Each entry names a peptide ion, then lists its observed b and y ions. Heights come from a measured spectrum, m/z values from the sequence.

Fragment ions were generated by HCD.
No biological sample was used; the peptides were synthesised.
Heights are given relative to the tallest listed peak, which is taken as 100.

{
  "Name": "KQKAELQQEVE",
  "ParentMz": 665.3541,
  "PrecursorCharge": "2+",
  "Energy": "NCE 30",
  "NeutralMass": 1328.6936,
  "ions": [[148.060,35,"y1+"],[247.129,42,"y2+"],[257.161,10,"b2+"],[376.171,5,"y3+"],[385.256,10,"b3+"],[413.743,7,"b7++"],[456.293,8,"b4+"],[477.772,18,"b8++"],[504.230,10,"y4+"],[542.293,100,"b9++"],[585.336,17,"b5+"],[591.828,63,"b10++"],[632.289,5,"y5+"],[698.420,23,"b6+"],[745.373,3,"y6+"],[826.478,28,"b7+"],[954.537,14,"b8+"],[1073.547,6,"y9+"],[1083.579,23,"b9+"],[1182.648,3,"b10+"],[1201.606,3,"y10+"]]
}

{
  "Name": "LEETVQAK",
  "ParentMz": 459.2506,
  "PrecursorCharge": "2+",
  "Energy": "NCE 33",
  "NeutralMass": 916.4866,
  "ions": [[147.113,14,"y1+"],[218.150,27,"y2+"],[243.134,54,"b2+"],[273.666,2,"y5++"],[346.208,41,"y3+"],[372.177,3,"b3+"],[445.277,25,"y4+"],[546.325,42,"y5+"],[675.367,100,"y6+"],[804.410,56,"y7+"]]
}

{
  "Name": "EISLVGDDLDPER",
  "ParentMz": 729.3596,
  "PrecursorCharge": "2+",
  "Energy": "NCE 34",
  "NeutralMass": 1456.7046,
  "ions": [[175.119,11,"y1+"],[243.134,14,"b2+"],[330.166,17,"b3+"],[401.214,100,"y3+"],[443.250,5,"b4+"],[508.238,1,"y9++"],[516.241,5,"y4+"],[629.325,11,"y5+"],[744.352,11,"y6+"],[859.379,6,"y7+"],[916.401,62,"y8+"],[1015.469,28,"y9+"],[1128.553,6,"y10+"],[1215.585,18,"y11+"]]
}

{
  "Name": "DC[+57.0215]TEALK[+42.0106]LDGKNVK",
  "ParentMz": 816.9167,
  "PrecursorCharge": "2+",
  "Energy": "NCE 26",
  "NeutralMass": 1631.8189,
  "ions": [[147.113,29,"y1+"],[246.181,10,"y2+"],[276.065,32,"b2+"],[360.224,22,"y3+"],[377.113,16,"b3+"],[488.319,3,"y4+"],[506.155,25,"b4+"],[545.341,49,"y5+"],[564.343,18,"y10++"],[577.192,45,"b5+"],[628.864,15,"y11++"],[660.367,58,"y6+"],[679.388,50,"y12++"],[690.276,38,"b6+"],[694.330,4,"b12++"],[743.864,16,"b13++"],[759.403,53,"y13++"],[773.452,98,"y7+"],[860.382,34,"b7+"],[943.557,100,"y8+"],[973.466,14,"b8+"],[1056.641,78,"y9+"],[1088.493,11,"b9+"],[1127.678,69,"y10+"],[1256.721,32,"y11+"],[1357.769,28,"y12+"],[1387.652,16,"b12+"],[1486.721,28,"b13+"]]
}

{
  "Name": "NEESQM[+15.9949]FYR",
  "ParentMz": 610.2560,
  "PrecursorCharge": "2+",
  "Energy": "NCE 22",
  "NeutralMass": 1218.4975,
  "ions": [[175.119,26,"y1+"],[244.093,100,"b2+"],[338.182,23,"y2+"],[373.135,40,"b3+"],[380.676,2,"y5++"],[424.192,6,"y6++"],[460.167,10,"b4+"],[485.251,24,"y3+"],[488.713,7,"y7++"],[553.235,13,"y8++"],[588.226,4,"b5+"],[632.286,26,"y4+"],[735.261,6,"b6+"],[760.345,23,"y5+"],[847.377,77,"y6+"],[882.330,4,"b7+"],[976.419,100,"y7+"],[1045.393,4,"b8+"],[1105.462,2,"y8+"]]
}

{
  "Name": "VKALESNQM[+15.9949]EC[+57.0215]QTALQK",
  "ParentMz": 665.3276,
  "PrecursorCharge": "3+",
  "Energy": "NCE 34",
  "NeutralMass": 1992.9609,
  "ions": [[147.113,73,"y1+"],[228.171,66,"b2+"],[275.171,79,"y2+"],[299.208,26,"b3+"],[371.708,18,"b7++"],[388.255,81,"y3+"],[412.292,22,"b4+"],[424.718,7,"y7++"],[435.738,22,"b8++"],[459.293,79,"y4+"],[509.255,7,"b9++"],[541.334,34,"b5+"],[560.340,100,"y5+"],[562.757,4,"y9++"],[573.777,4,"b10++"],[626.787,4,"y10++"],[628.366,14,"b6+"],[653.792,3,"b11++"],[688.399,59,"y6+"],[727.324,4,"y12++"],[742.409,29,"b7+"],[848.429,95,"y7+"],[870.468,36,"b8+"],[977.472,74,"y8+"],[1017.503,6,"b9+"],[1124.507,20,"y9+"],[1146.546,13,"b10+"],[1252.566,3,"y10+"],[1306.577,3,"b11+"]]
}